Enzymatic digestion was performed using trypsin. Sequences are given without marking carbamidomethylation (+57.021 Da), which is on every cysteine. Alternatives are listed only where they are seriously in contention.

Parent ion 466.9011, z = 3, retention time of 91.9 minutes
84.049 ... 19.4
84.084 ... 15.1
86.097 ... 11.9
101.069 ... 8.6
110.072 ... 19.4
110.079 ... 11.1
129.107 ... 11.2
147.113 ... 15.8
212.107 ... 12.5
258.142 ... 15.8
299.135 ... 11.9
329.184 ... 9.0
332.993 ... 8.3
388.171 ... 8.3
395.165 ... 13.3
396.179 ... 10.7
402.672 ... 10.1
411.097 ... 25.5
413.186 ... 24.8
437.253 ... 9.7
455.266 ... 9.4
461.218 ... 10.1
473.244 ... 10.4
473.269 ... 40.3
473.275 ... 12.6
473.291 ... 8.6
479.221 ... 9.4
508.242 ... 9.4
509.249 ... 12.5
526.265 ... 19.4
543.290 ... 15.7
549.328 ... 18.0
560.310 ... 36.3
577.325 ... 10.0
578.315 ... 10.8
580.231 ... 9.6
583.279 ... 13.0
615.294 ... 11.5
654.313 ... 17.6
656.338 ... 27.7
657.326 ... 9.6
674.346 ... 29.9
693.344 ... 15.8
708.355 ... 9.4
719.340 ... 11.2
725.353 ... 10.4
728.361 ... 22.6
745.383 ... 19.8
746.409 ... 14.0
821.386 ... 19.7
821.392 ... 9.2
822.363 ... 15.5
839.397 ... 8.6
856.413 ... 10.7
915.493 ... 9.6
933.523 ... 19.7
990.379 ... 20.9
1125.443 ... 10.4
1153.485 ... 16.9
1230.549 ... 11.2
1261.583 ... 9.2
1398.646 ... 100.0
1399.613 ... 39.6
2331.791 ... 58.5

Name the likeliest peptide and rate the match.
1) NPNSIQANSPTQK (99%)

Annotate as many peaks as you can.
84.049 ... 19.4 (unknown)
84.084 ... 15.1 (unknown)
86.097 ... 11.9 (immonium L/I)
101.069 ... 8.6 (immonium Q)
110.072 ... 19.4 (unknown)
110.079 ... 11.1 (unknown)
129.107 ... 11.2 (unknown)
147.113 ... 15.8 (y1)
212.107 ... 12.5 (b2)
258.142 ... 15.8 (y2-NH3)
299.135 ... 11.9 (internal PNS)
329.184 ... 9.0 (internal SIQ)
332.993 ... 8.3 (unknown)
388.171 ... 8.3 (unknown)
395.165 ... 13.3 (b4-H2O)
396.179 ... 10.7 (unknown)
402.672 ... 10.1 (unknown)
411.097 ... 25.5 (unknown)
413.186 ... 24.8 (b4)
437.253 ... 9.7 (unknown)
455.266 ... 9.4 (y4-H2O)
461.218 ... 10.1 (unknown)
473.244 ... 10.4 (unknown)
473.269 ... 40.3 (y4)
473.275 ... 12.6 (unknown)
473.291 ... 8.6 (unknown)
479.221 ... 9.4 (unknown)
508.242 ... 9.4 (b5-H2O)
509.249 ... 12.5 (unknown)
526.265 ... 19.4 (b5)
543.290 ... 15.7 (unknown)
549.328 ... 18.0 (unknown)
560.310 ... 36.3 (y5)
577.325 ... 10.0 (unknown)
578.315 ... 10.8 (unknown)
580.231 ... 9.6 (unknown)
583.279 ... 13.0 (unknown)
615.294 ... 11.5 (unknown)
654.313 ... 17.6 (b6)
656.338 ... 27.7 (y6-H2O)
657.326 ... 9.6 (y6-NH3)
674.346 ... 29.9 (y6)
693.344 ... 15.8 (unknown)
708.355 ... 9.4 (unknown)
719.340 ... 11.2 (unknown)
725.353 ... 10.4 (b7)
728.361 ... 22.6 (y7-NH3)
745.383 ... 19.8 (y7)
746.409 ... 14.0 (unknown)
821.386 ... 19.7 (unknown)
821.392 ... 9.2 (b8-H2O)
822.363 ... 15.5 (b8-NH3)
839.397 ... 8.6 (b8)
856.413 ... 10.7 (y8-NH3)
915.493 ... 9.6 (unknown)
933.523 ... 19.7 (unknown)
990.379 ... 20.9 (unknown)
1125.443 ... 10.4 (unknown)
1153.485 ... 16.9 (unknown)
1230.549 ... 11.2 (unknown)
1261.583 ... 9.2 (unknown)
1398.646 ... 100.0 (unknown)
1399.613 ... 39.6 (unknown)
2331.791 ... 58.5 (unknown)

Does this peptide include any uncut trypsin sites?
No missed sites.